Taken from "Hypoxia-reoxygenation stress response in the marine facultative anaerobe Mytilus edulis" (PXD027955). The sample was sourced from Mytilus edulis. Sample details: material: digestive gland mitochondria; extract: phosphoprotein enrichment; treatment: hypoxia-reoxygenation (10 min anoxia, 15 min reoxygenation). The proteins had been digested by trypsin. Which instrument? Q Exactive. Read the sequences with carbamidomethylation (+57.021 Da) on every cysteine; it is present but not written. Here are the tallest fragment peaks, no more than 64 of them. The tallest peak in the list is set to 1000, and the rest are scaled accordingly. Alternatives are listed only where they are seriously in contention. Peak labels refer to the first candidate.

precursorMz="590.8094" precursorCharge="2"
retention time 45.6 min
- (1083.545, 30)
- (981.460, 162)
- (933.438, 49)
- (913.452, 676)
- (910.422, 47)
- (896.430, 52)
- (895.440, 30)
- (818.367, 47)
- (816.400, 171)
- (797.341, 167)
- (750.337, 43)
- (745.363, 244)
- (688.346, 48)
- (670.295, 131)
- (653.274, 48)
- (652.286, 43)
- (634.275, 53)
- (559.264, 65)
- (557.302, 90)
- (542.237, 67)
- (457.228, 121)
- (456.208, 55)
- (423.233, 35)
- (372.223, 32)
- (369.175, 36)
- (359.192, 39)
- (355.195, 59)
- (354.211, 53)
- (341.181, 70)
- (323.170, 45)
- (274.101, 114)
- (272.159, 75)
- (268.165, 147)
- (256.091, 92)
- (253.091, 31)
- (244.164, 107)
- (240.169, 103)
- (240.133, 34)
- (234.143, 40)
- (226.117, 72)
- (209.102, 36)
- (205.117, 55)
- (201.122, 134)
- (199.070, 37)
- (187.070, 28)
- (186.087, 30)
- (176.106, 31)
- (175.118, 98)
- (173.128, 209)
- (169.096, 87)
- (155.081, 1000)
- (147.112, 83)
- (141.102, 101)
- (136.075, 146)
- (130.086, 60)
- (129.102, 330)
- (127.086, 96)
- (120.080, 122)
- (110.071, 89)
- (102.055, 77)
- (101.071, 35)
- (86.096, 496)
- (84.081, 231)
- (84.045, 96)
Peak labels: imm Q-NH3 (84.045); imm K-NH3 (84.081); imm L/I (86.096); imm Q (101.071); a2 (127.086); y1-H2O (129.102); y1-NH3 (130.086); int PA-CO (141.102); y1 (147.112); b2 (155.081); int PA (169.096); int GQ (186.087); int QP (226.117); a3 (240.169); y2 (244.164); b3 (268.165); y3-H2O (354.211); y3-NH3 (355.195); y3 (372.223); y9^2 (457.228); int PAGMGQ (542.237); y5 (557.302); y6 (688.346); y7 (745.363); y8 (816.400); y9-NH3 (896.430); y9 (913.452)
Assignment: PGIPAGMGQQPK 99%
Modified residues: none | Mass error: -2.4 ppm | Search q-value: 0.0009 | Precursor neutral mass: 1179.604 Da | Order taken from the database: P1-G2, G8-Q9